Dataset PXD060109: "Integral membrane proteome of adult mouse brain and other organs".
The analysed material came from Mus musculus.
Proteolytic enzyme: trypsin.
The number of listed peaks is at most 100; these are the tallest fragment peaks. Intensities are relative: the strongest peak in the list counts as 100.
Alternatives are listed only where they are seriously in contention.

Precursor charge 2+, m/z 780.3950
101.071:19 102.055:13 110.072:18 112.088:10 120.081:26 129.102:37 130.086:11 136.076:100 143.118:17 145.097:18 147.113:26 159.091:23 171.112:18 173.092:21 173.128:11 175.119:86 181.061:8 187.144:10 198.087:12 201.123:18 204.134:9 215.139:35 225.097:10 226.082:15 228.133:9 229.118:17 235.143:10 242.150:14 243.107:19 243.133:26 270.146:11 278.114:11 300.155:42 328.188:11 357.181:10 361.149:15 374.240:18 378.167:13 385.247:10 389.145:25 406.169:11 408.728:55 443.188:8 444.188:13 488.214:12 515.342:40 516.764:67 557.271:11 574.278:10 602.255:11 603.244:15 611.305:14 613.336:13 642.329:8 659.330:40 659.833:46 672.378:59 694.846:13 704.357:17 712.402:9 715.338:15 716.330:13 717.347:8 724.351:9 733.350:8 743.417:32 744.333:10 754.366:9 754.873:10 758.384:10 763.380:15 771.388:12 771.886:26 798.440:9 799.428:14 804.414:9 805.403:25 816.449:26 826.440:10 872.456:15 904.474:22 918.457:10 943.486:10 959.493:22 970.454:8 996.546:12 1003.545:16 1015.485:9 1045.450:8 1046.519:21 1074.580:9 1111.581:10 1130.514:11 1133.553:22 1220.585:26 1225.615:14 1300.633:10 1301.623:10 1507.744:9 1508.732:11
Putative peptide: LEGLDTDWDALRR, very high
Modified residues: none | Monoisotopic mass: 1558.7740 Da | Precursor error: +0.9 ppm | Share of listed intensity explained: 36% | Bond coverage: 7 of 12 | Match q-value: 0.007 | Organism: Mus musculus | Observed mass: 1558.775 Da | Residues the ladder does not order: L1-E2, T6-D7, W8-D9, A10-R12
Fragment annotation: y1 (175.119) | y4 (515.342) | y6 (816.449) | y6++ (408.728) | y8++ (516.764) | y9++ (574.278) | y11++ (659.330) | b2 (243.133) | b3 (300.155) | b7 (744.333) | b9 (1045.450) | y5-NH3 (613.336) | y6-H2O (798.440) | y6-NH3 (799.428) | y9-NH3 (1130.514) | y11-NH3 (1300.633) | y12-NH3++ (715.338) | b6-H2O (611.305) | a2 (215.139) | precursor-H2O++ (771.388) | precursor-NH3++ (771.886) | E immonium (102.055) | R-NH3 immonium (112.088) | W immonium (159.091) | y11++ M+1 (659.833)